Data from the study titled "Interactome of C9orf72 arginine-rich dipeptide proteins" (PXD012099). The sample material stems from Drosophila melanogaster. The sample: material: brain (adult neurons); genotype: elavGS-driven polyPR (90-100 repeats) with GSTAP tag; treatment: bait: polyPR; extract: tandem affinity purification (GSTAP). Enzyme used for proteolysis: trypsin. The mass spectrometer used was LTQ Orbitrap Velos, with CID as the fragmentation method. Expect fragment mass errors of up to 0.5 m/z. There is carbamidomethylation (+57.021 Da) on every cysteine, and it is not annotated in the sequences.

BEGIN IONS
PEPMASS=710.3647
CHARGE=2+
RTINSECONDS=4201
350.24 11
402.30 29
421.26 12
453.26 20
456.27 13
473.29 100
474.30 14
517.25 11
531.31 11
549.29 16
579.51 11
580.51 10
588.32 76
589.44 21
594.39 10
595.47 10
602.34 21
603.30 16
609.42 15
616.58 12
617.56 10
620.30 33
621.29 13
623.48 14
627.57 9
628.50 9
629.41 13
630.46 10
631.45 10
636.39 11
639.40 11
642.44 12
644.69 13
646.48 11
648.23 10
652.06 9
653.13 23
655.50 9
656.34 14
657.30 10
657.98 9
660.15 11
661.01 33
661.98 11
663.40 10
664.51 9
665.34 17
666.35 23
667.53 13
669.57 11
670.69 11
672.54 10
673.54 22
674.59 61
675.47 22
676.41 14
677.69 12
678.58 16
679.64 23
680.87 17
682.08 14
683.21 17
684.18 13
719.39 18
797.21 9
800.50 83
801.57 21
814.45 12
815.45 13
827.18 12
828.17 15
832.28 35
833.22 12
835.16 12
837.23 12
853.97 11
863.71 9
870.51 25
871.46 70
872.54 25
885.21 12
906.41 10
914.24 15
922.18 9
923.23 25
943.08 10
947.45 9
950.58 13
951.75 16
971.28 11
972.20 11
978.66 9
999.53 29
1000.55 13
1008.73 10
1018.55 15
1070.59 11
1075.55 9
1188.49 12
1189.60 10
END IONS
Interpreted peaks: none made
Putative peptide: unknown
Precursor neutral mass: 1418.715 Da